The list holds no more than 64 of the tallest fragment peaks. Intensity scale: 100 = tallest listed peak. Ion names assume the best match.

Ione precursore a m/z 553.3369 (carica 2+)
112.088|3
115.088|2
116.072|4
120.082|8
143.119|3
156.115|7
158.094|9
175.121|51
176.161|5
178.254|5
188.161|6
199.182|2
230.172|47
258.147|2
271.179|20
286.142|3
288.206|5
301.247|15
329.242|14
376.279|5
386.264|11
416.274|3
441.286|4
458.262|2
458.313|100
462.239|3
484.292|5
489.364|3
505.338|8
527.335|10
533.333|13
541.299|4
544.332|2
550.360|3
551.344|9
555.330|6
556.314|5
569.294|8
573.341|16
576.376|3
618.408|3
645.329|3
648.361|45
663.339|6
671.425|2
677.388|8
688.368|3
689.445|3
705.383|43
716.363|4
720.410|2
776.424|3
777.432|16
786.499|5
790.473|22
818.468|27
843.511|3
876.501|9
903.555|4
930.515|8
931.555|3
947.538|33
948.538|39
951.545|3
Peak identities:
| m/z | ion |
|---|---|
| 175.121 | y1 +R |
| 288.206 | y2 +I |
| 458.313 | y4 +GI |
| 573.341 | y5 +N(+0.98) |
| 720.410 | y6 +F |
| 777.432 | y7 +G |
| 329.242 | b1 +(+229.16)-V |
| 386.264 | b2 +G |
| 533.333 | b3 +F |
| 648.361 | b4 +N(+0.98) |
| 705.383 | b5 +G |
| 818.468 | b6 +I |
| 931.555 | b7 +I |
| 158.094 | y1-NH3 |
| 271.179 | y2-NH3 |
| 441.286 | y4-NH3 |
| 556.314 | y5-NH3 |
| 301.247 | a1 |
| 505.338 | a3 |
| 677.388 | a5 |
| 790.473 | a6 |
| 903.555 | a7 |
| 544.332 | precursor-H2O++ |
| 286.142 | int(N(+0.98)GI) |
| 112.088 | imm. R-NH3 |
| 120.082 | imm. F |
| 230.172 | cleaved tag |
Leading candidate: (+229.16)-VGFN(+0.98)GIIR
Est. probability: 99%
PTMs: a TMT 6/10/11-plex tag on the N-terminus and deamidation on N4
Elemental formula: C48[13C]4H85N12[15N]O13
Explained intensity: 69%
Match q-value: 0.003
Protein: 60 kDa chaperonin (Dhaf_0740, B8FW18)
Observed mass: 1104.659 Da

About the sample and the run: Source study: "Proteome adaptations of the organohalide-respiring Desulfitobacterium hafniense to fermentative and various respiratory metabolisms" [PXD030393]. Organism: Desulfitobacterium hafniense DCB-2. Experimental condition: strain: DCB-2; material: cells; extract: OFF-Gel peptide fraction; fraction: 07. Protease: trypsin. The peptide ions were fragmented by HCD; the mass spectrometer was Orbitrap Fusion Lumos.